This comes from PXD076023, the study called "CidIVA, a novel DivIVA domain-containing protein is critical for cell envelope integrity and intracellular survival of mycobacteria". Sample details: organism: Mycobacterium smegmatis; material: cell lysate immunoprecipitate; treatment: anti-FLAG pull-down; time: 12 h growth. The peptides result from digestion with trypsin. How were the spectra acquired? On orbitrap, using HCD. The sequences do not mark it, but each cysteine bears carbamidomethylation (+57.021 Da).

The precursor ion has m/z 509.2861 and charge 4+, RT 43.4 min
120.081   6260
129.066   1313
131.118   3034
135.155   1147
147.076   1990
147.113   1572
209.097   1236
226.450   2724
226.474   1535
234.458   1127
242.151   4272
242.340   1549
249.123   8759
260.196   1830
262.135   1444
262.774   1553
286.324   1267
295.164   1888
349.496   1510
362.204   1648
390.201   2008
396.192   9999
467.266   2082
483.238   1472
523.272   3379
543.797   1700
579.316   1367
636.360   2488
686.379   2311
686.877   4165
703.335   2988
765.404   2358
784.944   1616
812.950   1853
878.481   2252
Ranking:
- LQAPGPVTLAAHLELPGGHR, probability 0.99
Elemental formula: C91H148N28O25
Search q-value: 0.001
Measured neutral mass: 2033.115 Da
Marked peaks: 242.151 b2, 523.272 y5, 636.360 y6, 765.404 y7, 686.379 y13(2+), 878.481 y8, 467.266 b5, 812.950 y16(2+), 543.797 y10(2+), 579.316 y11(2+)